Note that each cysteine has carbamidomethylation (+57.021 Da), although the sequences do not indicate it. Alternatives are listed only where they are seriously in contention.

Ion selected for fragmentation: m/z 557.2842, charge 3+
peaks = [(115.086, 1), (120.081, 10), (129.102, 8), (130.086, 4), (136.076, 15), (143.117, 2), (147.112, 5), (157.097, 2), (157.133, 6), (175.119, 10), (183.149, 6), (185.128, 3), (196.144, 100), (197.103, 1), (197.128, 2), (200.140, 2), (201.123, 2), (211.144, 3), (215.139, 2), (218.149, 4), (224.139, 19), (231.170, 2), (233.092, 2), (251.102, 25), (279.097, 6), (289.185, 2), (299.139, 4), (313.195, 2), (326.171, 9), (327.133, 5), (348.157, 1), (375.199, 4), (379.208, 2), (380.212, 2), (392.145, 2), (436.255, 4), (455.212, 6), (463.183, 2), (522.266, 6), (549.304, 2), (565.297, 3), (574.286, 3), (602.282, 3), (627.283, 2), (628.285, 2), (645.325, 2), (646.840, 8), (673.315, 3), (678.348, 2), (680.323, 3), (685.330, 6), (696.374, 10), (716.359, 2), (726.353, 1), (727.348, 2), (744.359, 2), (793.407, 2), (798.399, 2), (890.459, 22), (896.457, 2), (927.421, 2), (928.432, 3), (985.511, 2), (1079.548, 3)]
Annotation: immonium F (120.081), immonium Y (136.076), y1 (175.119), a2 (251.102), b2 (279.097), internal VGR (313.195), internal FAE (348.157), y3 (375.199), y4 (522.266), y11^2 (646.840), y5 (685.330), y12^2 (696.374), b9 (985.511), y9 (1079.548)
Call: DYVGRPSPLYFAER
Match confidence: high, 99%
Chemical formula: C77H112N20O22
Calculated monoisotopic mass: 1668.8260 Da
Share of listed intensity explained: 28%
Backbone bonds with an ion: 7 of 13
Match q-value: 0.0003
Order taken from the database: D1-Y2, G4-R5, P6-L9, A12-E13

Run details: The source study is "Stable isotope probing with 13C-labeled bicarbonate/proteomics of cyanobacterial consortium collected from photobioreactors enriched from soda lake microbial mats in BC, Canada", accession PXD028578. Recorded for this sample: organism: cyanobacterial consortium (Candidatus Phormidium alkaliphilum with heterotrophic bacteria); material: cell pellet; treatment: 13C-bicarbonate (2% 13C); setting: stirred photobioreactor, 16:8 h light:dark. Peptides were generated by digestion with trypsin. Instrument and fragmentation method: Q Exactive, HCD.